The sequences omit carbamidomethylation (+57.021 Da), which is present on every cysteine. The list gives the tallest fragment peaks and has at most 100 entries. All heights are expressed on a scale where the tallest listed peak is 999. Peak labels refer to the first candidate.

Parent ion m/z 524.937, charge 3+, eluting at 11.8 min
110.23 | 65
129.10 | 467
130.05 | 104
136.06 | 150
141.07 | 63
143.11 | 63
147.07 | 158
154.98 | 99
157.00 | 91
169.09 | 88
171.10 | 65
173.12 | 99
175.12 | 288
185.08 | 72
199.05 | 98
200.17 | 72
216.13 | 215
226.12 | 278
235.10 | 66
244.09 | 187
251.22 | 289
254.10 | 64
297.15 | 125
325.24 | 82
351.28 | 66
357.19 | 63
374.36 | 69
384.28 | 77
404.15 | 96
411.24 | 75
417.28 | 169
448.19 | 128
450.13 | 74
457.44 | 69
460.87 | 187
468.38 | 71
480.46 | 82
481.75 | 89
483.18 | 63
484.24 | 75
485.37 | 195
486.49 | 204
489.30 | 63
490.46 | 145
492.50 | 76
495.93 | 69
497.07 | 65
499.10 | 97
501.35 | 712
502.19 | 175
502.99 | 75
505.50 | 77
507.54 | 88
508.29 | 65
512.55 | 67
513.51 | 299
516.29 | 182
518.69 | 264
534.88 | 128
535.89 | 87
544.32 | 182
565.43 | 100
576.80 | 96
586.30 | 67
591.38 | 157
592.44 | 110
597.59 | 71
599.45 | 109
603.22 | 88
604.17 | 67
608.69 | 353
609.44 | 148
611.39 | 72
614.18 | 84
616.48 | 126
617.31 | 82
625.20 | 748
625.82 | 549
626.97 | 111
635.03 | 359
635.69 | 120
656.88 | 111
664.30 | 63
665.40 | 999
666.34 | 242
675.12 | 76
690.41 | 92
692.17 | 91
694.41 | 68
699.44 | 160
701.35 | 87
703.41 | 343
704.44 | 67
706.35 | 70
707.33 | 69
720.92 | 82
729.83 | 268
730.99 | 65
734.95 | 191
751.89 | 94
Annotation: y1 at 175.12 | a2 at 216.13 | b2-H2O at 226.12 | b2 at 244.09 | y6²⁺ at 351.28 | b3 at 357.19 | y3 at 404.15 | b8²⁺ at 480.46 | y4 at 501.35 | y4 M+1 at 502.19 | y9²⁺ at 544.32 | y10²⁺ at 608.69 | y11²⁺ at 665.40 | y6 at 701.35 | y12²⁺ at 729.83
Ranking:
#1 NELEDRDSLPTKR (prob. 99%)
Modifications: none
Chemical formula: C64H109N21O25
Theoretical neutral mass: 1571.7903 Da
Explained intensity: 27%
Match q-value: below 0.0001
Source protein: LD45860p (REG, Q9V3P3)
Protein positions: 68-80
Protein's organism: Drosophila melanogaster
Neutral mass: 1571.789 Da

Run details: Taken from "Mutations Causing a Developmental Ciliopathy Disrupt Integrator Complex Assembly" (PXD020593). Organisms in this study: Drosophila melanogaster and Homo sapiens. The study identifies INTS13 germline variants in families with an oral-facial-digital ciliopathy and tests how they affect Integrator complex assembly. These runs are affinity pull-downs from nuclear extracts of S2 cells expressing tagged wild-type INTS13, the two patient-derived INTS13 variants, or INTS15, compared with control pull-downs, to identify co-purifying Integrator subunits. The sample: strain: S2. enzyme=trypsin. What were the spectra measured on? Orbitrap Fusion. Low-resolution MS/MS; allow 0.5 m/z on fragment masses.